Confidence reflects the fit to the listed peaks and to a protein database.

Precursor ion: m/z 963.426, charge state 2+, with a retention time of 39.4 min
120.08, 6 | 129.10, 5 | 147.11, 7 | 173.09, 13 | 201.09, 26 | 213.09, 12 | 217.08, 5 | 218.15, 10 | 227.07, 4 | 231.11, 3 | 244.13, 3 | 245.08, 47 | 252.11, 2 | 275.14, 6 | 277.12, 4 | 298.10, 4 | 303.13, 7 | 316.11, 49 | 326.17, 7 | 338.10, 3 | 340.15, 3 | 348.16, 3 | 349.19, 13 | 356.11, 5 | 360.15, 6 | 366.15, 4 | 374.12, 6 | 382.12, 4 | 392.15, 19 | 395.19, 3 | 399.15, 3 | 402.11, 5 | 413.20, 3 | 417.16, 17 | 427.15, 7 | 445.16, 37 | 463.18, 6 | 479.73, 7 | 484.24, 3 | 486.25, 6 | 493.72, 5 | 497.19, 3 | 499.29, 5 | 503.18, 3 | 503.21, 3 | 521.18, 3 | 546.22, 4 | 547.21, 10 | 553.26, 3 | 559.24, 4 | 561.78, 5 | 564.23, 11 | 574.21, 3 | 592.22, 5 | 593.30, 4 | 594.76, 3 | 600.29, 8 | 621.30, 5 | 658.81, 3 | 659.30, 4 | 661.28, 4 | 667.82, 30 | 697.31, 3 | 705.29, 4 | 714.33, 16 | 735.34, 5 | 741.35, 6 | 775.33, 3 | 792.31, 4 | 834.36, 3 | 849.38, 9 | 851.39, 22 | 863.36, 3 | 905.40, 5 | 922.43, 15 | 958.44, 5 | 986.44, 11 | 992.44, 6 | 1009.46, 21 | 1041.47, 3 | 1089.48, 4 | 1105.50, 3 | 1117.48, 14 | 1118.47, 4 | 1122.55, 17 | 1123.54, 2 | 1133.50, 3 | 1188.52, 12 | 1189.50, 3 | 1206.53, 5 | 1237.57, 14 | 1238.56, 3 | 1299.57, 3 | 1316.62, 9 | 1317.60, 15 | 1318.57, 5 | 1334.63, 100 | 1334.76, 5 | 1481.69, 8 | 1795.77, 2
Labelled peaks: y(12) 1334.63; b(3) 316.11; int(ED) 245.08; b(4) 445.16; y(12)++ 667.82; b(2) 201.09; y(7) 851.39; y(9) 1009.46; int(DEF) 392.15; y(10) 1122.55; a(4) 417.16; y(6) 714.33; y(12)-NH3 1317.60; y(8) 922.43; y(11) 1237.57; a(2) 173.09; y(3) 349.19; int(PD) 213.09; a(5) 564.23; y(2) 218.15; y(12)-H2O 1316.62; y(13) 1481.69; y(5) 600.29; b(4)-H2O 427.15; y(1) 147.11; int(PDL) 326.17; Imm-F 120.08; y(4) 486.25; y(13)++ 741.35; y(9)-NH3 992.44; int(EDE) 374.12; int(FPD) 360.15; int(ED-CO) 217.08; y(1)-H2O 129.10; y(10)++ 561.78; b(5) 592.22; int(PDLSAH) 621.30; y(8)-NH3 905.40; int(EDE-H2O) 356.11; b(3)-H2O 298.10; y(12)-NH3++ 659.30; int(EF) 277.12; int(ED-H2O) 227.07; int(HNN) 366.15; y(7)-NH3 834.36; int(HNNH) 503.21; int(NNHM) 497.19; b(5)-H2O 574.21; y(12)-H2O++ 658.81; y(6)-NH3 697.31; y(10)-NH3++ 553.26; int(PDLSA) 484.24; int(PDLS) 413.20; int(EDEF) 521.18; int(HN) 252.11
Interpretation: AEDEFPDLSAHNNHMAK (confident, 99%)
Calculated mass: 1924.8374 Da
Share of listed intensity explained: 76%
Organism: Homo sapiens
Neutral mass: 1924.837 Da

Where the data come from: The sample is from Homo sapiens. The method of fragmentation was HCD.